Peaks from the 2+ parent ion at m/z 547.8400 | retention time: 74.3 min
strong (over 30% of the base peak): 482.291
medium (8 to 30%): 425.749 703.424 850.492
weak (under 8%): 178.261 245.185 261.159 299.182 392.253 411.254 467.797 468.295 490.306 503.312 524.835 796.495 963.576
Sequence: RAAPPPLFLL
Est. probability: 90%
Modifications: none
Bonds covered: 4 of 9
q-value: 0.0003
Taxon: Homo sapiens
Peak assignments: y2 245.185; LF internal 261.159; b3 299.182; y3 392.253; b8++ 425.749; b9++ 482.291; b7 703.424; y7 796.495; b8 850.492; b9 963.576

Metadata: The biological material was derived from Homo sapiens. Sample details: material: brain tumor tissue; clinical group: medulloblastoma; extract: HLA class I immunoprecipitation (W6/32). Sample preparation did not include digestion with a protease. Fragmentation by CID; spectra measured on Orbitrap Fusion Lumos.